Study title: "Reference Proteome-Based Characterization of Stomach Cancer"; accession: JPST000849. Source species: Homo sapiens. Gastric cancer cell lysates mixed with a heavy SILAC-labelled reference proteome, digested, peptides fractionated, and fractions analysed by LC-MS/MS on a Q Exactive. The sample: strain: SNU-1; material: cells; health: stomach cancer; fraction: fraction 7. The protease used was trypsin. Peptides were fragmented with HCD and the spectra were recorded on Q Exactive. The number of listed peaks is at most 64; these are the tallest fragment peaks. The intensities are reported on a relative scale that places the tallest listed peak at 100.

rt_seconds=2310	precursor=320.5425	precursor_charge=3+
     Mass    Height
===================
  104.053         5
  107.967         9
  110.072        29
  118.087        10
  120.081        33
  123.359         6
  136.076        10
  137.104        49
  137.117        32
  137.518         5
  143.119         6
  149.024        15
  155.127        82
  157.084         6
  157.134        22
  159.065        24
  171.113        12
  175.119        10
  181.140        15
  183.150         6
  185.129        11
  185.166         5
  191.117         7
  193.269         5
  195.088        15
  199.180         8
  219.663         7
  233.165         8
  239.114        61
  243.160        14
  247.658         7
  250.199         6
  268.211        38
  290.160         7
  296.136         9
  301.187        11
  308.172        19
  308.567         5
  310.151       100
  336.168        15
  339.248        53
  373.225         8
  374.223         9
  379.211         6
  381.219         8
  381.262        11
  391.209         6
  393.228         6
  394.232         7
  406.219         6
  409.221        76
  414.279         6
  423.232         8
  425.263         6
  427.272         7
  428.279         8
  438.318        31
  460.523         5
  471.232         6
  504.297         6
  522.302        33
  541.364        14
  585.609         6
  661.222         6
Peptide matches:
#1 THAVLVALK(+8.01) | 99%
PTMs: a heavy SILAC label on K9
Precursor error: +0.2 ppm
Bond coverage: 7 of 8
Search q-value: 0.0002
Stretches of unproven order: T1-H2
Marked peaks: imm. H 110.072, y1-H2O 137.117, internal AV-CO 143.119, y1 155.127, internal AL-CO 157.134, internal AV 171.113, internal AL 185.129, y4²⁺ 219.663, b2 239.114, y2-H2O 250.199, y2 268.211, internal HAV 308.172, b3 310.151, y3 339.248, b4-H2O 391.209, b4 409.221, y4 438.318, b5-H2O 504.297, b5 522.302